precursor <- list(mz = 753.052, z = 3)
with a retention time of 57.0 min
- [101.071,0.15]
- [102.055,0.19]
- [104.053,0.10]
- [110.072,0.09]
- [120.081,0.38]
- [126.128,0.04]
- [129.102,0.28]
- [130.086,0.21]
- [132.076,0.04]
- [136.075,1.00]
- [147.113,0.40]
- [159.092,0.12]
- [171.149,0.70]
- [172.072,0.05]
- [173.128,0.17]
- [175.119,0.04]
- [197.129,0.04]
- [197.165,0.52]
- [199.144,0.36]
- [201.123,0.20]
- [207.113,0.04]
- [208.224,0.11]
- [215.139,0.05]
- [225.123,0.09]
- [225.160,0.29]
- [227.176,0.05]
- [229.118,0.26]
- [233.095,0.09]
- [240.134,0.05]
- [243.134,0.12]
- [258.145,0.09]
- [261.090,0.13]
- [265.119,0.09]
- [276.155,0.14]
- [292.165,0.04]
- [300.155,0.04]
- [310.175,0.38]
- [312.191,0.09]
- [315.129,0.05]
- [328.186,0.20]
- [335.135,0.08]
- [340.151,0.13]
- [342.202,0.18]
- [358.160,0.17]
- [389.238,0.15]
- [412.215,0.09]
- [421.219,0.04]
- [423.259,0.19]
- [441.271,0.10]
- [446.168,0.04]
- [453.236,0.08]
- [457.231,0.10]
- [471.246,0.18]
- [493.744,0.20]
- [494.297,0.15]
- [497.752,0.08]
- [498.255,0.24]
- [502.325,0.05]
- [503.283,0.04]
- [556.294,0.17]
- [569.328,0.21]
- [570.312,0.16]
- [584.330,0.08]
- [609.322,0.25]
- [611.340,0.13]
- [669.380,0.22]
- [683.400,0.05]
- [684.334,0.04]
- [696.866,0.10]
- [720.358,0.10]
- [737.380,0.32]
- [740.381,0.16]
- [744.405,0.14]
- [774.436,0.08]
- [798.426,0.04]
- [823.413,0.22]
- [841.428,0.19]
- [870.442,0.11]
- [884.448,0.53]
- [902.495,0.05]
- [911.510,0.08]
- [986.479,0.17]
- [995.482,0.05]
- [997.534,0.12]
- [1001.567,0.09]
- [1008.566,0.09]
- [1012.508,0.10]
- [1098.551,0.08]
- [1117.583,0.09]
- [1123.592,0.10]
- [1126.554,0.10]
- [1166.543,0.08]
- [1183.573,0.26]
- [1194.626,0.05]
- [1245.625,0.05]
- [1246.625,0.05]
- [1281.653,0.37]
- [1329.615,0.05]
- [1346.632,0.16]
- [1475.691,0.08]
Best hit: VVELDLLEYGNQFQDALYK, 99%
Chemical formula: C104H157N23O33
Observed mass: 2256.134 Da
Residues the ladder does not order: none
Annotation: 136.075 is imm(Y), 171.149 is a2, 884.448 is y7, 147.113 is y1, 120.081 is imm(F), 310.175 is y2, 199.144 is b2, 737.380 is y6, 129.102 is y1-18, 229.118 is int(VE), 1183.573 is y10, 609.322 is y5, 669.380 is b6, 130.086 is y1-17, 201.123 is int(VE-28), 328.186 is b3, 102.055 is imm(E), 423.259 is y3, 342.202 is int(VEL), 471.246 is int(ELDL), 556.294 is b5, 358.160 is int(ELD), 1346.632 is y11, 494.297 is y4, 101.071 is imm(Q), 340.151 is int(ELD-18), 243.134 is int(EL), 1012.508 is y8, 457.231 is int(VELD), 1126.554 is y9, 720.358 is y6-17, 441.271 is b4, 225.123 is int(EL-18), 1475.691 is y12, 1166.543 is y10-17, 335.135 is int(YGN), 497.752 is y8-18^2, 911.510 is b8, 215.139 is int(EL-28), 1329.615 is y11-17, 315.129 is int(QDA), 172.072 is int(GN), 1246.625 is b11+i, 227.176 is int(LL), 1245.625 is b11, 995.482 is y8-17, 292.165 is y2-18, 300.155 is int(DAL)

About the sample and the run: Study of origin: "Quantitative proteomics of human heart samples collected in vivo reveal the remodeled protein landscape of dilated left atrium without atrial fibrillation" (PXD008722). Species of origin: Homo sapiens. Recorded for this sample: material: right atrium biopsy; clinical group: mitral valve regurgitation; fraction: 4. The protease used was trypsin. MS instrument: Q Exactive | fragmentation: HCD.